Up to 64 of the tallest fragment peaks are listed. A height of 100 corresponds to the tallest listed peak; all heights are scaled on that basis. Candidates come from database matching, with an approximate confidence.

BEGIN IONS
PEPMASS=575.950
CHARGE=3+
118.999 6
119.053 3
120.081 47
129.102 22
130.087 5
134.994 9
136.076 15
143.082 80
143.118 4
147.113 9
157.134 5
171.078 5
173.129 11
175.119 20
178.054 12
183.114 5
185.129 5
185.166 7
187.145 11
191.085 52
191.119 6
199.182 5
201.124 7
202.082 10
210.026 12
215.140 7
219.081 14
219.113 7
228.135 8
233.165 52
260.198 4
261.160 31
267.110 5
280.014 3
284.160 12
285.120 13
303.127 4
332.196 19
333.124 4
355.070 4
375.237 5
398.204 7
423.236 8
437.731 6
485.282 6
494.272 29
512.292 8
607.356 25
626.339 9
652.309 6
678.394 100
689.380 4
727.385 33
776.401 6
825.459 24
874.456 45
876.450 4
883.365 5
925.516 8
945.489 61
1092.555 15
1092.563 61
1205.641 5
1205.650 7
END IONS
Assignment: SMNSTLFAFTNHSLR
How sure: very high, 99%
Next best: none found
Mods: none
Theoretical neutral mass: 1724.8304 Da
Explained intensity: 33%
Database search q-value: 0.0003
Source protein: Midasin (MDN1, Q12019)
Residues: 620-634
Organism: Saccharomyces cerevisiae
Stretches of unproven order: S1-M2, S4-T5, S13-L14
What each peak is: 120.081 immonium F, 175.119 y1, 191.085 a2, 219.081 b2, 332.196 internal-LFA, 333.124 b3, 375.237 y3, 437.731 y7^2, 512.292 y4, 626.339 y5, 727.385 y6, 874.456 y7, 945.489 y8, 1092.555 y9, 1205.641 y10

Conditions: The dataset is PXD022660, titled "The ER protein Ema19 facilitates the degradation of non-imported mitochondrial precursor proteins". Species listed for the study: Chlamydomonas reinhardtii and Saccharomyces cerevisiae. Sample details: material: cell lysate; medium: full medium with 2% glucose; extract: GFP-Trap co-immunoprecipitation, on-bead tryptic digest. Peptides were generated by digestion with trypsin. The instrument in this experiment was Q Exactive HF. These are deconvoluted peaks, so an ion of higher charge, the precursor included, can appear at its 1+ m/z.